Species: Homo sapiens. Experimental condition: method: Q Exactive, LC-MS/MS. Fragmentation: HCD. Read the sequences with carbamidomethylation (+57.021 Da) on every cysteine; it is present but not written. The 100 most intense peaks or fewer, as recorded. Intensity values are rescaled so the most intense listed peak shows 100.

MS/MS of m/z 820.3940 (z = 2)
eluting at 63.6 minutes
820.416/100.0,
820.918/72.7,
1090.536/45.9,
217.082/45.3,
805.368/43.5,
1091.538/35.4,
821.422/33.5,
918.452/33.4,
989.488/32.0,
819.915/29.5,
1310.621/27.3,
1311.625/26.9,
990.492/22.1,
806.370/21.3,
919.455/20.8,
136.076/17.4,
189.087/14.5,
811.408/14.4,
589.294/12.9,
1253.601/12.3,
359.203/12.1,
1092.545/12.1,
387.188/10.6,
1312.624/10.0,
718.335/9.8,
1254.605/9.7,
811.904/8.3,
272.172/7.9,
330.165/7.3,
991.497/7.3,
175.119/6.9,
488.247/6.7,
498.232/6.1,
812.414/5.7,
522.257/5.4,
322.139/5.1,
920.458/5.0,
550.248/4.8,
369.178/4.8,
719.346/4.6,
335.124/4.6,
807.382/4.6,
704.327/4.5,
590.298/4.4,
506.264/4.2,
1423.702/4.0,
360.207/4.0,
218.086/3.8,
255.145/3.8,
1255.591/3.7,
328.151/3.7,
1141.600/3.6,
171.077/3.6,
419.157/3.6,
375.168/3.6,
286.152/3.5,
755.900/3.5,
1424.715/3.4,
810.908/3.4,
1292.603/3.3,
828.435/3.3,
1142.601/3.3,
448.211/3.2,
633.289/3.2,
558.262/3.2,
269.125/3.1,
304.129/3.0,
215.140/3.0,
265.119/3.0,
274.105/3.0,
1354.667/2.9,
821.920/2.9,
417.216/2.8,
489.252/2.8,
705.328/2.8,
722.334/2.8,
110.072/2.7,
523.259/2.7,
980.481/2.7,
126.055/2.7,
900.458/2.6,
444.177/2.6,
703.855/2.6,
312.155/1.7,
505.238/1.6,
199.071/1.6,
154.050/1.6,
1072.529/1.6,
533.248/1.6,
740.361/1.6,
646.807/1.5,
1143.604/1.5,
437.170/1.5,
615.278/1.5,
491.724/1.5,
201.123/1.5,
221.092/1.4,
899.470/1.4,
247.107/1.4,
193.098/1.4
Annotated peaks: 175.119: y1 +R; 272.172: y2 +P; 359.203: y3 +S; 488.247: y4 +E; 589.294: y5 +T; 718.335: y6 +E; 805.368: y7 +S; 918.452: y8 +L; 989.488: y9 +A; 1090.536: y10 +T; 1253.601: y11 +Y; 1310.621: y12 +G; 1423.702: y13 +I; 217.082: b2 +SE; 330.165: b3 +I; 387.188: b4 +G; 550.248: b5 +Y; 722.334: b7 +TA; 255.145: y2-NH3; 1072.529: y10-H2O; 1292.603: y12-H2O; 646.807: y12-H2O^2; 199.071: b2-H2O; 312.155: b3-H2O; 369.178: b4-H2O; 633.289: b6-H2O; 704.327: b7-H2O; 189.087: a2; 522.257: a5; 193.098: internal-GY-CO; 201.123: internal-LS; 221.092: internal-GY; 247.107: internal-YT-H2O; 265.119: internal-YT; 304.129: internal-GYT-H2O; 322.139: internal-GYT; 136.076: imm(Y); 218.086: b2+i; 360.207: y3+i; 489.252: y4+i; 523.259: a5+i; 590.298: y5+i; 705.328: b7-H2O+i; 806.370: y7+i; 919.455: y8+i; 920.458: y8+2i; 990.492: y9+i; 991.497: y9+2i; 1091.538: y10+i; 1092.545: y10+2i; 1254.605: y11+i; 1311.625: y12+i; 1312.624: y12+2i; 1424.715: y13+i
Leading candidate: SEIGYTALSETESPR
How sure: almost certain
Modifications: none
Precursor mass error: -0.2 ppm
Intensity explained: 61%
Protein: Sulfotransferase 2A1 (SULT2A1, Q06520)
Location: 80-94
Taxon: Homo sapiens
Measured neutral mass: 1638.773 Da